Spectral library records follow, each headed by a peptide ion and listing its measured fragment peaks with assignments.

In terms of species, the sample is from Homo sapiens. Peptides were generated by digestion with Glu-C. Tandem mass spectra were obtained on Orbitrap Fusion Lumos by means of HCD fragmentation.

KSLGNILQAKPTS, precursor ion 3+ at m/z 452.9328
101.071 5 Imm-Q
102.055 4
106.050 4 y1
110.071 7
115.087 3
120.081 7
129.102 100
130.050 4
136.076 6
148.061 7
155.118 3
169.134 3
171.113 4 LG internal
173.129 3 SL-CO internal
178.254 5
182.093 6
191.118 4
199.108 9 b2-NH3
200.103 6 QA internal
200.139 11 AK internal
201.124 3 SL internal
216.134 3 b2
226.155 15 KP internal
240.135 4
242.150 6 LQ internal
257.198 4
284.677 4
285.156 3 LGN internal
286.140 3 y3-H2O
293.191 3
304.151 28 y3
307.169 4 y6-H2O²⁺
310.188 12
311.172 4
313.187 3 LQA internal
328.199 5 QAK internal
331.685 8
354.251 3
370.246 3
372.188 3 SLGN internal
398.241 4 LGNI internal
408.225 2
410.744 3
432.246 12 y4
465.247 5
468.246 2
483.258 27 b5-NH3
485.272 5 y5-H2O
491.263 3
496.325 2
500.284 23 b5
503.284 15 y5
509.273 3
568.348 3
578.331 2
585.373 14 a6
595.358 4 b6-H2O
596.343 14 b6-NH3
613.368 53 b6
614.317 22 y6-NH3
631.343 20 y6
662.364 15
726.452 6 b7
744.426 4 y7
Confidence in the match: confident, 99%